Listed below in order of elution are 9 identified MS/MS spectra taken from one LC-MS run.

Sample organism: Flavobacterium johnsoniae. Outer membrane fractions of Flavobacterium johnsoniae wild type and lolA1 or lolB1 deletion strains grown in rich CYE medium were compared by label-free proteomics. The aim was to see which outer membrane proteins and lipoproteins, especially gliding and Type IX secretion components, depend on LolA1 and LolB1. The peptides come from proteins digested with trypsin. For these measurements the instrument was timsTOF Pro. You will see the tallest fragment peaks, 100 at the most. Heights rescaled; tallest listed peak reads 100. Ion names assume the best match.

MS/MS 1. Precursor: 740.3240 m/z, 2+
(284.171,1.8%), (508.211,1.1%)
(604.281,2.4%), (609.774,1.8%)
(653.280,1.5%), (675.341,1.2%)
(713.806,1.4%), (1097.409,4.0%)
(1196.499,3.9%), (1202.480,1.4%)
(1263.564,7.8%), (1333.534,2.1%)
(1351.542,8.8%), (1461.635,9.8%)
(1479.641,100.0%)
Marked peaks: {"prec+": 1479.641, "y10+": 1263.564, "b9+": 1097.409, "b11+": 1333.534, "y2+": 284.171, "y5+": 675.341, "b5+": 508.211}
Putative IDs:
1. SEGPHC(cam)HYEVHK (0.90)

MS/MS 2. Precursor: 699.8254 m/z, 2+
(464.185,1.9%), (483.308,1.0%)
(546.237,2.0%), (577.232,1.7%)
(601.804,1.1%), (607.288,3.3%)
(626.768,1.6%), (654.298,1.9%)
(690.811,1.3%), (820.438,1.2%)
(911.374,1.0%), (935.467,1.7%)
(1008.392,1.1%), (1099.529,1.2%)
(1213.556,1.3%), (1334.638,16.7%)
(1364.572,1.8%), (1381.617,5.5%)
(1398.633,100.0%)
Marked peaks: {"prec+": 1398.633, "y10++": 607.288, "b4+": 464.185, "y8+": 935.467, "b10++": 577.232, "b11++": 626.768, "y10+": 1213.556, "prec-H2O++": 690.811, "y7+": 820.438, "b9-NH3+": 1008.392, "b8+": 911.374}
Putative IDs:
1. NADYDKM(ox)GNQVK (0.90)

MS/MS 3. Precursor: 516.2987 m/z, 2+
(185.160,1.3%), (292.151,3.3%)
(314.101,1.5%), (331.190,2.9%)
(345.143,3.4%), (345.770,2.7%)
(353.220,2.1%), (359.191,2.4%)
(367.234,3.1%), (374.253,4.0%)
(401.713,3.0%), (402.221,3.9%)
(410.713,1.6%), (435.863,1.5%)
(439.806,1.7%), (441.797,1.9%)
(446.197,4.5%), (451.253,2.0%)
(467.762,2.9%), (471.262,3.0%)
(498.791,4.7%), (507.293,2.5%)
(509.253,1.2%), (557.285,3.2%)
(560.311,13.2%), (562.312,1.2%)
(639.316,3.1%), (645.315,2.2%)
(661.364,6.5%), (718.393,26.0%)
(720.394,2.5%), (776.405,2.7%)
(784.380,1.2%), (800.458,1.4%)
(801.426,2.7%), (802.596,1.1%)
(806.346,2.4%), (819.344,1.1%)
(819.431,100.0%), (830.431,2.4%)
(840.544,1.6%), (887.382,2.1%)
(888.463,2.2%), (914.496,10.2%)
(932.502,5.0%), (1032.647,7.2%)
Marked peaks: {"y8+": 819.431, "y7+": 718.393, "y5+": 560.311, "y9-H2O+": 914.496, "y6+": 661.364, "y9+": 932.502, "y3+": 374.253, "int. GTAD": 345.143, "y8-NH3++": 401.713, "y4-H2O+": 471.262, "y6++": 331.190, "y8-H2O+": 801.426, "prec-H2O++": 507.293, "b4-H2O+": 353.220}
Putative IDs:
1. VITGTADAKR (0.99)

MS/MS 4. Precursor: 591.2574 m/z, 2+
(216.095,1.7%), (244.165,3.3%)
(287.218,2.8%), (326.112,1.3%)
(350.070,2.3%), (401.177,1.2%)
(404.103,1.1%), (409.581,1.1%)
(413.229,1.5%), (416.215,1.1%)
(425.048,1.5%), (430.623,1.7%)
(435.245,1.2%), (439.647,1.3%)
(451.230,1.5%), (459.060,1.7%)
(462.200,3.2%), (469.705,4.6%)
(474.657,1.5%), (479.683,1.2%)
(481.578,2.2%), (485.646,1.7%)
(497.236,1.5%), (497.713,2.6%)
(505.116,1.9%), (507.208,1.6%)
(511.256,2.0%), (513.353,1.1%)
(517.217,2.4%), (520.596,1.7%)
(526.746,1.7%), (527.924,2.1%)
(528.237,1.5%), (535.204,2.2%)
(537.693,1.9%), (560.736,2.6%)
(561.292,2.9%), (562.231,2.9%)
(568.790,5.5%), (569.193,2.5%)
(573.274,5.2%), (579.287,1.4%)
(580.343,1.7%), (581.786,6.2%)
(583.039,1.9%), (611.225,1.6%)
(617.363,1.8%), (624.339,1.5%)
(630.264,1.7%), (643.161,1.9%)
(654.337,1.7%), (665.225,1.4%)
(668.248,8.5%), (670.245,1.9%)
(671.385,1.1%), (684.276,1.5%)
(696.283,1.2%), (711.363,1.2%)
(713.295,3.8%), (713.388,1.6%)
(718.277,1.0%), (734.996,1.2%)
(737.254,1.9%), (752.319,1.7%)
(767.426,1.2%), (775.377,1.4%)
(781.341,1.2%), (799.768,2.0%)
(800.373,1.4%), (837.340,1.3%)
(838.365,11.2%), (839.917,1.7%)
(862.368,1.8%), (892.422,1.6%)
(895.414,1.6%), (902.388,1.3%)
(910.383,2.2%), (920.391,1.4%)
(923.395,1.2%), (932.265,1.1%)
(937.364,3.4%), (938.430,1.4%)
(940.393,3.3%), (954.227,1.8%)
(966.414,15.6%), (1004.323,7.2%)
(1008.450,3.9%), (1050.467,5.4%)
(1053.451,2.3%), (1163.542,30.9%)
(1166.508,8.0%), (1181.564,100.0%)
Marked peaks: {"y10+": 966.414, "y8+": 838.365, "y6+": 668.248, "b8-H2O+": 713.295, "b2+": 216.095, "y5+": 611.225, "b6-NH3+": 497.236, "y6-NH3++": 326.112, "b5+": 401.177, "y7+": 781.341}
Putative IDs:
1. NTGAGLGC(cam)GSC(cam)K (0.90)

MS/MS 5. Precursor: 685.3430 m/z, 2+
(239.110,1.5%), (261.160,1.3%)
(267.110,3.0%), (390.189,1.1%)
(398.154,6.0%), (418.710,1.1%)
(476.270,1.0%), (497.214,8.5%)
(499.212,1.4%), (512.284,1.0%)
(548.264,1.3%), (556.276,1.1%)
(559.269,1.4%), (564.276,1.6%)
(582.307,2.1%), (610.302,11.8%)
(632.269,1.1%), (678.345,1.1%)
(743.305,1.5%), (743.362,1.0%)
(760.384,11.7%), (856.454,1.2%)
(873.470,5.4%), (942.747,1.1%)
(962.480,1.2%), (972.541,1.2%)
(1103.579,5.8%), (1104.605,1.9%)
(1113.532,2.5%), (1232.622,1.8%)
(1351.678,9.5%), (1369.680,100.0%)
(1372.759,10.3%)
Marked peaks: {"prec+": 1369.680, "b5+": 610.302, "y7+": 760.384, "b4+": 497.214, "b3+": 398.154, "y10+": 1103.579, "y8+": 873.470, "b2+": 267.110, "a5+": 582.307, "y11+": 1232.622, "y5-NH3+": 559.269, "y2+": 261.160, "y8-NH3+": 856.454, "y9+": 972.541, "b9-H2O+": 962.480, "y7-NH3+": 743.362}
Putative IDs:
1. HEMVLPSSVENK (0.99)

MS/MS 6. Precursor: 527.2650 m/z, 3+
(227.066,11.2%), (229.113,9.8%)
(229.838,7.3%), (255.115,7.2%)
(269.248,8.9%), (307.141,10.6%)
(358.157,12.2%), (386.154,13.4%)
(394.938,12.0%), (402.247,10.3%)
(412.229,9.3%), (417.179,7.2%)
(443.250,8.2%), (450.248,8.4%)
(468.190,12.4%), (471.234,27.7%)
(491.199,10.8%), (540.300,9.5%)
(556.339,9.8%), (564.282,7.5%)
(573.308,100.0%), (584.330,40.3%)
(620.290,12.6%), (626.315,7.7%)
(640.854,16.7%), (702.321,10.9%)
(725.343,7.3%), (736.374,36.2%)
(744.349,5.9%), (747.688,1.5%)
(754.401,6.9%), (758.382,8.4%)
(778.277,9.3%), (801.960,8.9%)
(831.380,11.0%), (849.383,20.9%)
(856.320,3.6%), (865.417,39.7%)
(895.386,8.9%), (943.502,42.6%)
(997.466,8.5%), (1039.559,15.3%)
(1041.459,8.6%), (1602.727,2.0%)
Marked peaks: {"y5+": 573.308, "b5+": 584.330, "y7+": 865.417, "y6+": 736.374, "y3+": 402.247, "y12-NH3++": 725.343}
Putative IDs:
1. IIEDIMEYGNVQR (0.90)

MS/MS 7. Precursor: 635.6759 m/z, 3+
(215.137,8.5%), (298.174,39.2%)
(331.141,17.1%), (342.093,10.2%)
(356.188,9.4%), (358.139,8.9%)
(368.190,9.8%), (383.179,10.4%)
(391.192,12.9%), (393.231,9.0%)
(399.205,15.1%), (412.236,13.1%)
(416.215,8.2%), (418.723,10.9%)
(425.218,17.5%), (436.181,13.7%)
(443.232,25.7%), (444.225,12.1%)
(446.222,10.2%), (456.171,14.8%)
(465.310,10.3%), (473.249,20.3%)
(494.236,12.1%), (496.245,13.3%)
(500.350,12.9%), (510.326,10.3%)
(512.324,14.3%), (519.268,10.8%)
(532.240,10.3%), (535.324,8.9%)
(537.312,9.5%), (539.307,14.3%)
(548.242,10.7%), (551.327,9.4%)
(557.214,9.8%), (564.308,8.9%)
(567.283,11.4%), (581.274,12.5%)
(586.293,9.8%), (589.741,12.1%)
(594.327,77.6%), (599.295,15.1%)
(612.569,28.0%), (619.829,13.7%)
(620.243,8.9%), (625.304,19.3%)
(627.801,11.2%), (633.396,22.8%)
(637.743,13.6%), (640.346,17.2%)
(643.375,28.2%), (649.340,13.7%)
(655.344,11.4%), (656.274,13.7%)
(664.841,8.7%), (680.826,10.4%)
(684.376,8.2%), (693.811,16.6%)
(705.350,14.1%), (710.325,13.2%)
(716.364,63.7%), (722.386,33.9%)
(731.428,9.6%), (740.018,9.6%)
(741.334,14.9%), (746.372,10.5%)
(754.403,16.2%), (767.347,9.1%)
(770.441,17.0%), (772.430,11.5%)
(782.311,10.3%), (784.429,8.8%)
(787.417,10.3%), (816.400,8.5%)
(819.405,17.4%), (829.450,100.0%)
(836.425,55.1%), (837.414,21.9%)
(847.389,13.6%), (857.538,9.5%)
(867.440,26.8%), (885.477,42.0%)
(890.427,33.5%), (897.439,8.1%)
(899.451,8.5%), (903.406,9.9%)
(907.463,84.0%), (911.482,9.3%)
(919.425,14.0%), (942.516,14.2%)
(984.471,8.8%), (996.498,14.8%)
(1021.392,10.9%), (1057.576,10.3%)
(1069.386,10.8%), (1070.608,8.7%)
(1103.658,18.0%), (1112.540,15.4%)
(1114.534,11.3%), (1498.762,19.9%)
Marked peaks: {"y9+": 907.463, "y6+": 594.327, "y8+": 836.425, "b8+": 885.477, "b3-H2O+": 298.174, "y7+": 722.386, "y9-NH3+": 890.427, "b6+": 643.375, "b8-H2O+": 867.440, "y8-NH3+": 819.405, "b7-NH3+": 754.403, "y7-NH3+": 705.350, "y8++": 418.723, "y13-NH3++": 680.826, "b5-H2O+": 510.326, "y5+": 537.312, "int. DQN": 358.139}
Putative IDs:
1. TTLVLDQNLANQGSFGVK (0.90)

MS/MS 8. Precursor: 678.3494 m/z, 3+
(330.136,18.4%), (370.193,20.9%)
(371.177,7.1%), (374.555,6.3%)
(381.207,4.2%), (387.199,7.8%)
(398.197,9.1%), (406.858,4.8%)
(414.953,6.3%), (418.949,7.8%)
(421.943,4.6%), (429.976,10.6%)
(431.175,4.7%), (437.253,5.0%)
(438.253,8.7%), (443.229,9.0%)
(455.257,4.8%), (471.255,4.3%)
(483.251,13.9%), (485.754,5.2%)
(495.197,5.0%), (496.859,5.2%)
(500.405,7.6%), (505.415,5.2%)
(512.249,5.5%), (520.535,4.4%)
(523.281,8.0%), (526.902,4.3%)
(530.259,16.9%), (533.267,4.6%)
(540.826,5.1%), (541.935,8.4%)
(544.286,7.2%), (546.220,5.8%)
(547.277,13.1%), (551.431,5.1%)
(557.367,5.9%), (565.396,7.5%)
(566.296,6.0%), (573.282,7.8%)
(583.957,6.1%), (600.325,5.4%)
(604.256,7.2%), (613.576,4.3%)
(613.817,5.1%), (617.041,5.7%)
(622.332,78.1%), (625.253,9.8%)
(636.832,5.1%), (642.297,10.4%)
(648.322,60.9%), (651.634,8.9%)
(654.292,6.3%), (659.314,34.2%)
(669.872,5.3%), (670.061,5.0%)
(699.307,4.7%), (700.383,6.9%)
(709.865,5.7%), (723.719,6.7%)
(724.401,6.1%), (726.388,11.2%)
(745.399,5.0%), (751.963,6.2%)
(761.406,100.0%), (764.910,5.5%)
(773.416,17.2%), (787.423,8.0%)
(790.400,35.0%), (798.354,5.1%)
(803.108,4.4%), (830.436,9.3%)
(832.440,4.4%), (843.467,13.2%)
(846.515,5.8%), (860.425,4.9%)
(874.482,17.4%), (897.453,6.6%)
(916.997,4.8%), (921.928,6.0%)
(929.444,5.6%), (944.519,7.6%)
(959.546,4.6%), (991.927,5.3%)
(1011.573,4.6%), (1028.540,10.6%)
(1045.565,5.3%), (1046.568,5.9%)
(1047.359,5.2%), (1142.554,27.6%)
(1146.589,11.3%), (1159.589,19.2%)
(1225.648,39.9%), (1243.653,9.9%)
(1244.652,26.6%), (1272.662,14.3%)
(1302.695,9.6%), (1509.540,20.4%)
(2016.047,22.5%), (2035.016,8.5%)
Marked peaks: {"y7+": 761.406, "y12++": 622.332, "y6+": 648.322, "y12-H2O+": 1225.648, "b7+": 790.400, "b6-H2O+": 659.314, "b11-NH3+": 1142.554, "b11+": 1159.589, "b3+": 330.136, "y8+": 874.482, "b5+": 530.259, "b12+": 1272.662, "y16-H2O++": 843.467, "y5+": 547.277, "y11+": 1146.589, "y10-NH3+": 1028.540, "y12+": 1243.653, "b4+": 443.229, "y15-NH3++": 787.423, "y10++": 523.281, "y10+ isotope": 1046.568, "b5-H2O+": 512.249, "y13-H2O++": 669.872, "y10+": 1045.565, "y12-NH3++": 613.817, "int. TEAE": 431.175, "y7++": 381.207}
Putative IDs:
1. SNQLSFLPTGNIITEAEAK (0.90)

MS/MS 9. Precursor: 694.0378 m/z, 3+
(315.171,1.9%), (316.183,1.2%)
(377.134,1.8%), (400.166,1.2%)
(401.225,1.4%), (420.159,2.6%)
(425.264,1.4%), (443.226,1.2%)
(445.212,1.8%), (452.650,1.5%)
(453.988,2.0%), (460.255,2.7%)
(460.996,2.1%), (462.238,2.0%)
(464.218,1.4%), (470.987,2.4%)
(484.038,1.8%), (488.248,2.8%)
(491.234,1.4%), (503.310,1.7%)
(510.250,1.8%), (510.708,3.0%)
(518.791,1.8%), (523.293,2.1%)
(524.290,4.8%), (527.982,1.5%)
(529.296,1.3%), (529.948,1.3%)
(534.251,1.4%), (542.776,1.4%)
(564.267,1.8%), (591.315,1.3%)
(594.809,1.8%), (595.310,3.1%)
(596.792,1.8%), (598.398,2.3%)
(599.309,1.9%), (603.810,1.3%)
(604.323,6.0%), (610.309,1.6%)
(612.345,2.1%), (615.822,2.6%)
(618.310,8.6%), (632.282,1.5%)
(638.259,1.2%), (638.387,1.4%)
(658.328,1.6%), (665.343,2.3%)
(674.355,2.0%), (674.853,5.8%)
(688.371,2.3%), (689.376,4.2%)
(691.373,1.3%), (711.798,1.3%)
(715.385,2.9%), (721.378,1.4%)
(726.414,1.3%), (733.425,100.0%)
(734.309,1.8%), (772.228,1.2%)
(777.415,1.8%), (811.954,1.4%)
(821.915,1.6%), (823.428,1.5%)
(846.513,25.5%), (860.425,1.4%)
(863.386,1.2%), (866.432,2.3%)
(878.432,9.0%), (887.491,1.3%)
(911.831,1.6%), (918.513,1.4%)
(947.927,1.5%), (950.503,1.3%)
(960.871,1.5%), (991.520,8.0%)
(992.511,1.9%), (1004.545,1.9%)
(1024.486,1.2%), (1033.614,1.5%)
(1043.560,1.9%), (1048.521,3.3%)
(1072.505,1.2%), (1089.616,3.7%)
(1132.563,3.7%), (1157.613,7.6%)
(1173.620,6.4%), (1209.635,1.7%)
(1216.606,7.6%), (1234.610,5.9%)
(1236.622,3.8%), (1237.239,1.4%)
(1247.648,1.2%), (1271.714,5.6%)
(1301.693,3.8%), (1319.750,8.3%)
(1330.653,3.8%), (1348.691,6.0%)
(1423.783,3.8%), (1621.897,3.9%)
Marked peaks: {"y7+": 733.425, "y8+": 846.513, "b8+": 878.432, "b9+": 991.520, "b11-H2O+": 1216.606, "b11+": 1234.610, "b12-NH3+": 1330.653, "y10+": 1089.616, "b10+": 1048.521, "prec-NH3+++": 688.371, "b12-H2O++": 665.343, "y5+": 523.293, "b12++": 674.355, "b6+": 658.328, "b8-H2O+": 860.425, "b5+": 529.296}
Putative IDs:
1. KIGETEYGIGWLPLGGYVK (0.90)